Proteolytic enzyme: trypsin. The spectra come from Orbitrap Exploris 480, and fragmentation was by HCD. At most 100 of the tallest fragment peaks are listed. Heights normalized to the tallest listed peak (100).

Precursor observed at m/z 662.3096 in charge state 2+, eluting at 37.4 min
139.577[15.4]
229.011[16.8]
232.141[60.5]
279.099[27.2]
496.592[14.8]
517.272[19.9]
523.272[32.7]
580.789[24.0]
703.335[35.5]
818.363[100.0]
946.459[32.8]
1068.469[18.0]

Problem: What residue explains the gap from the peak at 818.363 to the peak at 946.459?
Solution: The two peaks differ by 128.096; this matches lysine (K), residue mass 128.095.

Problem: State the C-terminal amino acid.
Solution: R = arginine.

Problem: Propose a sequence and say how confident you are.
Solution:
1) YDVKDGEAVDGR (confident)

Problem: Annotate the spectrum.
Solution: y8+ at 818.363; y2+ at 232.141; y7+ at 703.335; y9+ at 946.459; y10++ at 523.272; b2+ at 279.099; y11++ at 580.789; y5+ at 517.272

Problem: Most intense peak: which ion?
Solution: The peak at m/z 818.363 is assigned to y8+, which represents the last 8 residues (DGEAVDGR), charge 1+.